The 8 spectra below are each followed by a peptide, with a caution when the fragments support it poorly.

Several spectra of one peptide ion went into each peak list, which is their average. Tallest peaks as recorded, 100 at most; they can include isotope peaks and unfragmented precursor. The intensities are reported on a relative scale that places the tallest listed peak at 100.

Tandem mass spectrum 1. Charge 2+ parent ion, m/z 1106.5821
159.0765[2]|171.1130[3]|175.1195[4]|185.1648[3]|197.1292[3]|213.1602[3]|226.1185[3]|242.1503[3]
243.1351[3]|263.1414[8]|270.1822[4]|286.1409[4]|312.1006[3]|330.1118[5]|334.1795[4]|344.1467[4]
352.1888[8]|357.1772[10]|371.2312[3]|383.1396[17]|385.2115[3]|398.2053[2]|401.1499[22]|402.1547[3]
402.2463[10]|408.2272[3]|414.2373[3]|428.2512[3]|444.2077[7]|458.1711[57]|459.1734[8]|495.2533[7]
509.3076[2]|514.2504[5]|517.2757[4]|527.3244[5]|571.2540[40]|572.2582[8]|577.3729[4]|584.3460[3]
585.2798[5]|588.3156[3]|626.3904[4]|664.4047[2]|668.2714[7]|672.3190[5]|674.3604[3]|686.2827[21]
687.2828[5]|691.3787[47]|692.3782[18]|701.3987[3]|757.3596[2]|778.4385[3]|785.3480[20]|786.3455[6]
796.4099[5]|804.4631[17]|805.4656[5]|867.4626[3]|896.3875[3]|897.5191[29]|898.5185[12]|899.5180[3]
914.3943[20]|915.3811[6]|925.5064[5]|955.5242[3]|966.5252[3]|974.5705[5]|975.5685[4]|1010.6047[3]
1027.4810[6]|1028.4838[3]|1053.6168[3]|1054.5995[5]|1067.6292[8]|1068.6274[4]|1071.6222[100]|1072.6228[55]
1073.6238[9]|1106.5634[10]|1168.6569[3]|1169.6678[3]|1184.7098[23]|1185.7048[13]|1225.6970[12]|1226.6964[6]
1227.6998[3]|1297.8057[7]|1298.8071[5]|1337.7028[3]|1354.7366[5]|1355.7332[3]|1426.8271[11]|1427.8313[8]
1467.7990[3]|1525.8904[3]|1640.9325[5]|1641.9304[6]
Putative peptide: C[+39.9949]VSAGIDVEIIPGILPVSN[+0.9840]FK
Certainty: 0.99
Not ruled out: none found
Organism: Escherichia coli | Stretches of unproven order: C1-S3, I11-K21
Marked peaks:
- int AGI, 242.1503
- int GID, 286.1409
- b3-H2O, 312.1006
- b3, 330.1118
- int DVE, 344.1467
- int AGID, 357.1772
- b4-H2O, 383.1396
- int GIDV, 385.2115
- b4, 401.1499
- b4 iso1, 402.1547
- b5, 458.1711
- b5 iso1, 459.1734
- b6, 571.2540
- b6 iso1, 572.2582
- int PGILPV, 577.3729
- y11-H2O 2+, 584.3460
- b7-H2O, 668.2714
- b7, 686.2827
- b7 iso1, 687.2828
- a8, 757.3596
- b8, 785.3480
- b8 iso1, 786.3455
- b9-H2O, 896.3875
- b9, 914.3943
- b10, 1027.4810
- b10 iso1, 1028.4838
- y10-H2O, 1054.5995
- y11-NH3, 1168.6569
- y11-NH3 iso1, 1169.6678

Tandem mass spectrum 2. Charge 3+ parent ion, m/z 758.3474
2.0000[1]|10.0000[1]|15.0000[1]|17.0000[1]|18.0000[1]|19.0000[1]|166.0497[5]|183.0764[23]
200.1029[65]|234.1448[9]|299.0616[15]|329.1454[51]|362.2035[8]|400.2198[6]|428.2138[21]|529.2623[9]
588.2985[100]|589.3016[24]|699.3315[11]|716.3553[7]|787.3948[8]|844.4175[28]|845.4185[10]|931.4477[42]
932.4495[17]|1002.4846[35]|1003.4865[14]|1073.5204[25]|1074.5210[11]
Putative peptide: AQEVTADNN[+0.9840]QQAASGAQPEQSK
Certainty: 0.50
Not ruled out: AQEVTADN[+0.9840]NQQAASGAQPEQSK - 0.50
Organism: Escherichia coli
Marked peaks for the leading candidate:
- b2-NH3, 183.0764
- b2, 200.1029
- y2, 234.1448
- b3, 329.1454
- y3, 362.2035
- a4, 400.2198
- b4, 428.2138
- b5, 529.2623
- y5, 588.2985
- y5 iso1, 589.3016
- y6-NH3, 699.3315
- y6, 716.3553
- y7, 787.3948
- y8, 844.4175
- y8 iso1, 845.4185
- y9, 931.4477
- y9 iso1, 932.4495
- y10, 1002.4846
- y10 iso1, 1003.4865
- y11, 1073.5204
- y11 iso1, 1074.5210

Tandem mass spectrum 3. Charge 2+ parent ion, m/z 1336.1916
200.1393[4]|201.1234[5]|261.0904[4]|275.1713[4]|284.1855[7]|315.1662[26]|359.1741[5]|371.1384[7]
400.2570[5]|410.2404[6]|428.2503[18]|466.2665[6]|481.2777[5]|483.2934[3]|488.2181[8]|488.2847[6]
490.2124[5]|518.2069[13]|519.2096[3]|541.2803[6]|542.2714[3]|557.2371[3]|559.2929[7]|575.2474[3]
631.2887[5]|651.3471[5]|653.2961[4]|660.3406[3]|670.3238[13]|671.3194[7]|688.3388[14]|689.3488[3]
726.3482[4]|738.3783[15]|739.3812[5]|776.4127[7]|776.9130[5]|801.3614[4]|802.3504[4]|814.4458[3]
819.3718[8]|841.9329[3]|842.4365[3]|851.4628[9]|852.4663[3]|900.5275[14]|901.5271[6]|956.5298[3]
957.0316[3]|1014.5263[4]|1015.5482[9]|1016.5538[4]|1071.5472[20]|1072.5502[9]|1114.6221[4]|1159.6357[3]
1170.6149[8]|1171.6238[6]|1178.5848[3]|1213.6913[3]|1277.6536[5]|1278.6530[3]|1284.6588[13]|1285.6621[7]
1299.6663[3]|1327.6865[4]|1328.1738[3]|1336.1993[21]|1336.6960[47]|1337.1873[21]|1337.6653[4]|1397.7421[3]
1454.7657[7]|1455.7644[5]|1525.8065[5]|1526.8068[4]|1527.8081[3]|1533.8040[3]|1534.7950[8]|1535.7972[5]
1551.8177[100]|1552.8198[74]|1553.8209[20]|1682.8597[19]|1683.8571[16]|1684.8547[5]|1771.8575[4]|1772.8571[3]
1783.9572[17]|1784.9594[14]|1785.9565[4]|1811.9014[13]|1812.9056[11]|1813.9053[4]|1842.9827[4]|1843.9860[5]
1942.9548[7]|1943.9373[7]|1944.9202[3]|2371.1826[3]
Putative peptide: C[+39.9949]INFLEKPSEGSIVVN[+0.9840]GQTINLVR
Certainty: 0.90
Not ruled out: none found
Organism: Escherichia coli | Stretches of unproven order: C1-N3, P8-I13, G17-R24
Marked peaks:
- b3, 371.1384
- a4, 490.2124
- b4, 518.2069
- b4 iso1, 519.2096
- b5, 631.2887
- y8, 900.5275
- y8 iso1, 901.5271
- y18 2+, 956.5298
- y18 2+ iso1, 957.0316
- y9, 1015.5482
- y9 iso1, 1016.5538
- y10, 1114.6221
- y11, 1213.6913
- precursor-NH3 2+, 1327.6865
- precursor-NH3 2+ iso1, 1328.1738
- precursor 2+, 1336.1993
- precursor 2+ iso1, 1336.6960
- precursor 2+ iso2, 1337.1873
- b16, 1771.8575
- b16 iso1, 1772.8571
- y17, 1783.9572
- y17 iso1, 1784.9594
- y17 iso2, 1785.9565

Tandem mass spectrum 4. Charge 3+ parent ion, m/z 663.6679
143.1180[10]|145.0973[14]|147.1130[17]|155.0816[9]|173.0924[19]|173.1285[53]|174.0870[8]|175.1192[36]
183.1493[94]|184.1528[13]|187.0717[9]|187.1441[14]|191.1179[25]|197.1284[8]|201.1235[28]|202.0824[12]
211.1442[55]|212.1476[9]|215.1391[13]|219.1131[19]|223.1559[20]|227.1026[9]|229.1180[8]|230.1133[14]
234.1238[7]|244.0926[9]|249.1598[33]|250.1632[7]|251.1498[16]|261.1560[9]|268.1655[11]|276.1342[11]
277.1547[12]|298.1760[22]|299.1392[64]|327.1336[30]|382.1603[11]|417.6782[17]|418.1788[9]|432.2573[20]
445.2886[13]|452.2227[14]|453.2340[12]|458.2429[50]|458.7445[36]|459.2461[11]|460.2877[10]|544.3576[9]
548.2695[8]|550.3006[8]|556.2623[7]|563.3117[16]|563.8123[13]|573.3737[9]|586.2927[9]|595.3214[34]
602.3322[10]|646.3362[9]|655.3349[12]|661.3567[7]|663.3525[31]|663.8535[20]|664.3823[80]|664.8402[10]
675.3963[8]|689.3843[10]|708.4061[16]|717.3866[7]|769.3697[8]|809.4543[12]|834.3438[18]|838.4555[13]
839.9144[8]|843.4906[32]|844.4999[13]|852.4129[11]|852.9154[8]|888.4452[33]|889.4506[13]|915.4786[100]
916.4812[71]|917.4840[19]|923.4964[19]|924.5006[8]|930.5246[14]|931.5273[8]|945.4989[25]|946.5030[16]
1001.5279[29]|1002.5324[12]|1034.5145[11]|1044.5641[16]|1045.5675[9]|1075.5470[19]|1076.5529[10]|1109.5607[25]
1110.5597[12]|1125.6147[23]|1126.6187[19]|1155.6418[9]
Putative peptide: ATIDGLENMNSPAMVAAKR
Certainty: 0.99
Not ruled out: none found
Stretches of unproven order: A1-T2, D4-M9, P12-A13, A16-K18
Marked peaks:
- a2, 145.0973
- b2-H2O, 155.0816
- b2, 173.0924
- y1, 175.1192
- b3-H2O, 268.1655
- y4, 445.2886
- y5, 544.3576
- y6, 675.3963
- y8, 843.4906
- y8 iso1, 844.4999
- y16 2+, 852.4129
- y16 2+ iso1, 852.9154
- y9, 930.5246
- y9 iso1, 931.5273
- y10, 1044.5641
- y10 iso1, 1045.5675

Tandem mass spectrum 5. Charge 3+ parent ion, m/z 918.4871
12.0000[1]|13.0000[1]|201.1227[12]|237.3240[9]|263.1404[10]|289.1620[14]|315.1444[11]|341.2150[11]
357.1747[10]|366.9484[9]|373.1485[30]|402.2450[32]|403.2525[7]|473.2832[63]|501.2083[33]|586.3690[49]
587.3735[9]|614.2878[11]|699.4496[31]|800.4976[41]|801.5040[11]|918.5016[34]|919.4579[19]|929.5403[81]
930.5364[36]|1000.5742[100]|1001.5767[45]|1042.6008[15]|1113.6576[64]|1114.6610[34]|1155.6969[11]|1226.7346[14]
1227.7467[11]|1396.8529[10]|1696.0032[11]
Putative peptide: DAWQLSNQN[+0.9840]GEIGLLLAETLIALNR
Certainty: 0.80
Not ruled out: DAWQLSN[+0.9840]QNGEIGLLLAETLIALNR - 0.15
Organism: Escherichia coli
Marked peaks for the leading candidate:
- int LS, 201.1227
- y2, 289.1620
- int WQ, 315.1444
- int GEIG, 357.1747
- b3, 373.1485
- y3, 402.2450
- y3 iso1, 403.2525
- y4, 473.2832
- b4, 501.2083
- y5, 586.3690
- y5 iso1, 587.3735
- b5, 614.2878
- y6, 699.4496
- y7, 800.4976
- y7 iso1, 801.5040
- y8, 929.5403
- y8 iso1, 930.5364
- y9, 1000.5742
- y9 iso1, 1001.5767
- y10, 1113.6576
- y10 iso1, 1114.6610
- y11, 1226.7346
- y11 iso1, 1227.7467
- y13, 1396.8529
- y16, 1696.0032

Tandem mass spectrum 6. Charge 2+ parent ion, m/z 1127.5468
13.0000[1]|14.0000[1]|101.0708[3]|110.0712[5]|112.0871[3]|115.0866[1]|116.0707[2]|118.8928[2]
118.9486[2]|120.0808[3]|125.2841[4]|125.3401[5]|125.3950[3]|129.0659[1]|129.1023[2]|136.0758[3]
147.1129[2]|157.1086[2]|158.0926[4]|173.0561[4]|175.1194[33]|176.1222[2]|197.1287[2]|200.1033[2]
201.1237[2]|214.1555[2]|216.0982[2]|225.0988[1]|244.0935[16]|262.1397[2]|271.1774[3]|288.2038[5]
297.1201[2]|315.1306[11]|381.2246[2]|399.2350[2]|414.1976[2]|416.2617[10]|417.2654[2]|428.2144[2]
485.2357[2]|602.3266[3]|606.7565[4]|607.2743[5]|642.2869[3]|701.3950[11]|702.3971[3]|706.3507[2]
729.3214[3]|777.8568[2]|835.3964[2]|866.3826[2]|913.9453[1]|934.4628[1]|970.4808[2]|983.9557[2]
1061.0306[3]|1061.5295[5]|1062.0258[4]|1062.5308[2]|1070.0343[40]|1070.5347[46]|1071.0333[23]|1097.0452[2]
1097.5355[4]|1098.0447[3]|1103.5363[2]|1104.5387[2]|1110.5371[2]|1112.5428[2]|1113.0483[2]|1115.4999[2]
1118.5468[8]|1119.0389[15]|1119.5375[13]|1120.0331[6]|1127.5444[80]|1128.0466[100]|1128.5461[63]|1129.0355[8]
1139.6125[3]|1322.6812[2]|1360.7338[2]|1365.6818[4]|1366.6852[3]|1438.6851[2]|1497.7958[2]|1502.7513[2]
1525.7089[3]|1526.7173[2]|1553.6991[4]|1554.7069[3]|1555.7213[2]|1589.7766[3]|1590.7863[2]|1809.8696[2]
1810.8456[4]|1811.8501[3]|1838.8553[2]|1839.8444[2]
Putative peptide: DGAALGYSHGFNIVEVGEQIR + a sodium ion in place of a proton (+21.982 Da) (site open)
Certainty: 0.99
Not ruled out: none found
Organism: Escherichia coli
Marked peaks:
- imm Q, 101.0708
- imm H, 110.0712
- imm R-NH3, 112.0871
- imm F, 120.0808
- int GA, 129.0659
- imm Y, 136.0758
- y1-H2O, 157.1086
- y1-NH3, 158.0926
- b2, 173.0561
- y1, 175.1194
- y1 iso1, 176.1222
- int GAA, 200.1033
- a3, 216.0982
- int SH, 225.0988
- b3, 244.0935
- y2-NH3, 271.1774
- y2, 288.2038
- b4-H2O, 297.1201
- b4, 315.1306
- y3-NH3, 399.2350
- int VGEQ, 414.1976
- y3, 416.2617
- y3 iso1, 417.2654
- b5, 428.2144
- b6, 485.2357
- y5, 602.3266
- y6, 701.3950
- y6 iso1, 702.3971
- y7-NH3, 835.3964
- y16 2+, 913.9453
- y8-NH3, 934.4628
- y17 2+, 970.4808
- b19 2+, 983.9557
- y20-H2O 2+, 1061.0306
- y20-NH3 2+, 1061.5295
- y20-NH3 2+ iso1, 1062.0258
- y20-NH3 2+ iso2, 1062.5308
- y20 2+, 1070.0343
- y20 2+ iso1, 1070.5347
- y20 2+ iso2, 1071.0333
- precursor-H2O 2+, 1118.5468
- precursor-NH3 2+, 1119.0389
- precursor-NH3 2+ iso1, 1119.5375
- precursor-NH3 2+ iso2, 1120.0331
- precursor 2+, 1127.5444
- precursor 2+ iso1, 1128.0466
- precursor 2+ iso2, 1128.5461
- precursor 2+ iso3, 1129.0355
- y12-NH3, 1365.6818
- y12-NH3 iso1, 1366.6852
- y13-NH3, 1502.7513
- a15, 1525.7089
- a15 iso1, 1526.7173
- b15, 1553.6991
- b15 iso1, 1554.7069
- b15 iso2, 1555.7213
- y14-NH3, 1589.7766
- y14-NH3 iso1, 1590.7863
- y16-NH3, 1809.8696
- y16-NH3 iso1, 1810.8456
- y16-NH3 iso2, 1811.8501

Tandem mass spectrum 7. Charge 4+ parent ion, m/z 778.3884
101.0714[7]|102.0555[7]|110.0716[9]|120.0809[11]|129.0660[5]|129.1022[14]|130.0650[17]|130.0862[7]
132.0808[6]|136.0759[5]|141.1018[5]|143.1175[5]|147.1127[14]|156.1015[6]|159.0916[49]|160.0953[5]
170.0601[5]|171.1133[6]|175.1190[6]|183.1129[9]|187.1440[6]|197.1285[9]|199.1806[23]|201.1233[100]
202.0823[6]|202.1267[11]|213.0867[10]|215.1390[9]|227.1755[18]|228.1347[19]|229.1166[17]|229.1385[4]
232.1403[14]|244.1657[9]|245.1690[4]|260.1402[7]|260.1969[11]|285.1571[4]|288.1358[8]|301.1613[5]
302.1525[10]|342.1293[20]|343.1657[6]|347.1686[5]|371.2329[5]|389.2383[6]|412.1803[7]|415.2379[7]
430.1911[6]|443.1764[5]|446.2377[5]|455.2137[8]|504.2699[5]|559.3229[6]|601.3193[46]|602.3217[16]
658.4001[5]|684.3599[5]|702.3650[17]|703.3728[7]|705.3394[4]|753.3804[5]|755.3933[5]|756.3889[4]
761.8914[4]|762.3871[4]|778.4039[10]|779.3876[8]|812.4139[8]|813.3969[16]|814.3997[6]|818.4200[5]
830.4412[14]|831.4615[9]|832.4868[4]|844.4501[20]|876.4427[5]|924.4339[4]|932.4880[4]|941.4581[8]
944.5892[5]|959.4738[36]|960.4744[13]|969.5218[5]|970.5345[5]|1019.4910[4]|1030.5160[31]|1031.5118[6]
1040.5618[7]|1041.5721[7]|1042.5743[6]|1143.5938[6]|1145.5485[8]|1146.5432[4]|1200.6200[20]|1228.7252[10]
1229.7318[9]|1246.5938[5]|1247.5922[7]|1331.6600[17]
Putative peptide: DIN[+0.9840]SLTSHLHEKDFLLTWEQTPDELK
Certainty: 0.90
Not ruled out: none found
Organism: Escherichia coli | Stretches of unproven order: D1-I2, N3-L15
Marked peaks:
- imm Q, 101.0714
- imm E, 102.0555
- imm H, 110.0716
- imm F, 120.0809
- y1-H2O, 129.1022
- y1-NH3, 130.0862
- y1, 147.1127
- imm W, 159.0916
- imm W iso1, 160.0953
- int LT-CO, 187.1440
- int LT-H2O, 197.1285
- int LL-CO, 199.1806
- a2, 201.1233
- a2 iso1, 202.1267
- int PD, 213.0867
- int LT, 215.1390
- int LL, 227.1755
- b2, 229.1166
- int TW-CO, 260.1402
- y2, 260.1969
- int TW, 288.1358
- y5 2+, 301.1613
- int PDE, 342.1293
- y3-H2O, 371.2329
- y3, 389.2383
- int TPDE, 443.1764
- int PDEL, 455.2137
- y4, 504.2699
- y5, 601.3193
- y5 iso1, 602.3217
- y6-H2O, 684.3599
- y6, 702.3650
- y6 iso1, 703.3728
- y7-H2O, 812.4139
- y7-NH3, 813.3969
- y7-NH3 iso1, 814.3997
- y7, 830.4412
- b15 2+, 876.4427
- y8-H2O, 941.4581
- y8, 959.4738
- y8 iso1, 960.4744
- y9, 1145.5485
- y9 iso1, 1146.5432
- y10, 1246.5938
- y10 iso1, 1247.5922
- y22-H2O 2+, 1331.6600

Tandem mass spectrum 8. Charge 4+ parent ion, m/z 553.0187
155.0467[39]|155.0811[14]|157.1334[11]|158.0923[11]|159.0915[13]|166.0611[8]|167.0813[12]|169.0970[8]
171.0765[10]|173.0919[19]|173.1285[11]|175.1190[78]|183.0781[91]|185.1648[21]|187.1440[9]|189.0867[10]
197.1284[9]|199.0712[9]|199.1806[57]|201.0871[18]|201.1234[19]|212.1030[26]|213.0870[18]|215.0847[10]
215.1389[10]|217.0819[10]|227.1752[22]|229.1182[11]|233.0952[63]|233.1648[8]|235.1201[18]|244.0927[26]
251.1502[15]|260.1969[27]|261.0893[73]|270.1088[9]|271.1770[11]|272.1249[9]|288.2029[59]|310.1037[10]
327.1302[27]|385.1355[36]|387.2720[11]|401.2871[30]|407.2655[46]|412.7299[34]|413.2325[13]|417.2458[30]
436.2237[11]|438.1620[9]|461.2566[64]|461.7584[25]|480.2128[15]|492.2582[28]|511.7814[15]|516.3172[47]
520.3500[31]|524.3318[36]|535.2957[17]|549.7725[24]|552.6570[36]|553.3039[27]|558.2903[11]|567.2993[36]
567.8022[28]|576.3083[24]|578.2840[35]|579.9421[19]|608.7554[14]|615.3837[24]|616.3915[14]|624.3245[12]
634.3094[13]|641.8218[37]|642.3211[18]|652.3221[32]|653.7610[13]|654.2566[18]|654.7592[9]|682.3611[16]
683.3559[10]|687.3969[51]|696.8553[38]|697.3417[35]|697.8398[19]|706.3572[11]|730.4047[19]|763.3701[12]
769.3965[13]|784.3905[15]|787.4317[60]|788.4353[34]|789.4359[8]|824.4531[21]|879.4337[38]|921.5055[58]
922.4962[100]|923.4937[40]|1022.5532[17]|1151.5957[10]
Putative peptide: C[+57.0215]VIVPN[+0.9840]DQMETPHYHVLR
Certainty: 0.99
Not ruled out: none found
Organism: Escherichia coli | Stretches of unproven order: C1-V4, P5-N6, D7-Q8
Marked peaks:
- y1-NH3, 158.0923
- y1, 175.1190
- y2-NH3, 271.1770
- y2, 288.2029
- y3, 387.2720
- y6 2+, 412.7299
- y6 2+ iso1, 413.2325
- y7 2+, 461.2566
- y7 2+ iso1, 461.7584
- y8 2+, 511.7814
- y4, 524.3318
- y9-H2O 2+, 567.2993
- y9-H2O 2+ iso1, 567.8022
- y14 3+, 579.9421
- int PHYHV, 634.3094
- y10 2+, 641.8218
- y10 2+ iso1, 642.3211
- y5, 687.3969
- y11-NH3 2+, 697.3417
- y11-NH3 2+ iso1, 697.8398
- y12 2+, 763.3701
- y6, 824.4531
- y7, 921.5055
- y8, 1022.5532
- y9, 1151.5957

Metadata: The specimen is from Escherichia coli. Fragmentation was done with HCD.